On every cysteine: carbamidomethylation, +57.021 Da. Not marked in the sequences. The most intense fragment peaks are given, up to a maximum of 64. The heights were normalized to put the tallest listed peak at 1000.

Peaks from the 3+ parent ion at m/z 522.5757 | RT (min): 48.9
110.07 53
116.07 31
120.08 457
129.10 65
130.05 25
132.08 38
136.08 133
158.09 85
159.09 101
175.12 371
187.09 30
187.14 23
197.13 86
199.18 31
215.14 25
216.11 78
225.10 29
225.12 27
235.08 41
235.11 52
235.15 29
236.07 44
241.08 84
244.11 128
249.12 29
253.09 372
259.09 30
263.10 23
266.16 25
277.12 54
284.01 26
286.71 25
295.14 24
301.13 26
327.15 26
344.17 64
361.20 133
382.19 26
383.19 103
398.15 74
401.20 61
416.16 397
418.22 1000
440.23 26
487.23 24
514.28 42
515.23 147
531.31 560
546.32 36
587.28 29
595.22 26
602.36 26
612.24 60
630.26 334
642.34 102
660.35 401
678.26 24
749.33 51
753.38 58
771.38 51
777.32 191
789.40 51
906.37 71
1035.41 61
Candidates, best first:
1. DHYVDFQ[+0.9840]ELGWR | 99%
PTMs: deamidation on Q7; Theoretical neutral mass: 1564.6947 Da; Mass error: +6.8 ppm; Matched intensity: 87%; Protein: Inhibin beta E chain (INHBE, P58166); Position in protein: 251-262; Neutral mass: 1564.705 Da; Stretches of unproven order: D1-H2
Peak identities:
  418.22 y3
  531.31 y4
  120.08 imm F
  660.35 y5
  416.16 b3
  253.09 b2
  175.12 y1
  630.26 b5
  777.32 b6
  515.23 b4
  361.20 y2
  136.08 imm Y
  244.11 int GW
  642.34 y5-H2O
  159.09 imm W
  158.09 y1-NH3
  241.08 int Q[+0.9840]E-H2O
  216.11 int GW-CO
  398.15 b3-H2O
  906.37 b7
  344.17 y2-NH3
  401.20 y3-NH3
  1035.41 b8
  612.24 b5-H2O
  277.12 int FQ[+0.9840]
  110.07 imm H
  235.11 int DF-CO
  771.38 y6-H2O
  749.33 a6
  789.40 y6
  514.28 y4-NH3
  235.08 b2-H2O
  259.09 int Q[+0.9840]E
  249.12 int FQ[+0.9840]-CO
  225.10 a2
  301.13 int HY
  266.16 y4++
  487.23 a4
  263.10 int DF

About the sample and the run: Source species: Homo sapiens. Digestion of the proteins employed trypsin. Fragmentation was done with HCD.